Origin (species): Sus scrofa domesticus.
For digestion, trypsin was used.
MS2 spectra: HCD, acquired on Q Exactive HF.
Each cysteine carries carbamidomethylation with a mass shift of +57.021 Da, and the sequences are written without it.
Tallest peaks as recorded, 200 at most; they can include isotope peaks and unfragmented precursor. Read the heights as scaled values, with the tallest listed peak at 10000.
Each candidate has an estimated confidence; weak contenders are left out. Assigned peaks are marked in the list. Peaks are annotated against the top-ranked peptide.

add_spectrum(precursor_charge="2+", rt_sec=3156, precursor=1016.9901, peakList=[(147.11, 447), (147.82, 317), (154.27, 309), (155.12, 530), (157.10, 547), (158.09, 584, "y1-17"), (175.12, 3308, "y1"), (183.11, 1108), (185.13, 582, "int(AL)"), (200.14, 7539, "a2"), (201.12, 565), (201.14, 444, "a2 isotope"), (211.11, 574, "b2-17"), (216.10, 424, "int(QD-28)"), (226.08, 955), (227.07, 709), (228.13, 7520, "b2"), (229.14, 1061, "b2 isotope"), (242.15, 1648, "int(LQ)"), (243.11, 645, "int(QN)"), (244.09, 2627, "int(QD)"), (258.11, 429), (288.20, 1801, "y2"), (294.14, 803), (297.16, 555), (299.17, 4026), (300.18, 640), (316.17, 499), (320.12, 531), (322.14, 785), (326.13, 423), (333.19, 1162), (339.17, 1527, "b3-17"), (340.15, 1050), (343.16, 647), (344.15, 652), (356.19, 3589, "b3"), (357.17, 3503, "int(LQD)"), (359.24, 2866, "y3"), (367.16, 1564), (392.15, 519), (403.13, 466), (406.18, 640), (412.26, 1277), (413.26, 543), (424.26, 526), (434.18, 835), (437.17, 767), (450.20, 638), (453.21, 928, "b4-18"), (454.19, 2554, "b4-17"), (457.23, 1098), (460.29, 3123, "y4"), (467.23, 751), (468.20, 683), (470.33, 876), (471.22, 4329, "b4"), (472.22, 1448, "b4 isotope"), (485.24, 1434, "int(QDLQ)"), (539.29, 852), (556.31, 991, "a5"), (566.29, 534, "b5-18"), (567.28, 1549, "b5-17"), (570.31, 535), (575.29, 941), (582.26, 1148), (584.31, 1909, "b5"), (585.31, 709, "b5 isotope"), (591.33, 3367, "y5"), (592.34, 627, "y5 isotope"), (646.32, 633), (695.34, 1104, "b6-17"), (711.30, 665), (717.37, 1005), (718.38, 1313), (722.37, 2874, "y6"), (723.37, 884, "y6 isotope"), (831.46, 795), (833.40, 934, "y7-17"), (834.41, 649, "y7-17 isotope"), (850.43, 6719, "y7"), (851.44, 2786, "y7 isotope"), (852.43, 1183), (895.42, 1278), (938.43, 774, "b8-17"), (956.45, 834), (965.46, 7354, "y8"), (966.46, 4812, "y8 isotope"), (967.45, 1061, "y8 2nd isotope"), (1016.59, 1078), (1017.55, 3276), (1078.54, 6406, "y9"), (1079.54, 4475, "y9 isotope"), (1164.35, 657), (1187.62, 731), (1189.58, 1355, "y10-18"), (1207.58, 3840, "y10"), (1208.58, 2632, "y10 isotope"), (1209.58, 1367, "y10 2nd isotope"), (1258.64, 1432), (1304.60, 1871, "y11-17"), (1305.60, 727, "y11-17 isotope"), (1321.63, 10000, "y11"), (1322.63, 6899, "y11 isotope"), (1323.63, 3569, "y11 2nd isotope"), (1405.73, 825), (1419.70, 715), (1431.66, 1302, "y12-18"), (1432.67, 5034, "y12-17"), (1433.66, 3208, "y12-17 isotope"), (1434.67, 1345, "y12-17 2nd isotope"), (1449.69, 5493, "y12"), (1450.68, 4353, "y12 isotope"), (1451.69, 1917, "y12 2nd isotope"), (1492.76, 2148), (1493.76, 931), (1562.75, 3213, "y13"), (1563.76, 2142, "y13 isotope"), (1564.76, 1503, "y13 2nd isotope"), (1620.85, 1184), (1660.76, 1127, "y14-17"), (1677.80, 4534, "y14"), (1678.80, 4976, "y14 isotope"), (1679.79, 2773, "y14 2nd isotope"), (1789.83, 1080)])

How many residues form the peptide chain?
Length: 17 residues.

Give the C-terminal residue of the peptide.
Arginine [R].

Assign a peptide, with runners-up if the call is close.
NLQDLQNEIDQMMTALR (prob. 90%)

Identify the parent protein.
Laminin subunit alpha-2 (A0A8D1AS40), residues 1824 to 1840; it is shared, with other genes numbering 34.

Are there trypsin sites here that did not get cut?
Zero.

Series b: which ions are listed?
b2, b3, b4 and b5.

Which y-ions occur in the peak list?
y1, y2, y3, y4, y5, y6, y7, y8, y9, y10, y11, y12, y13 and y14.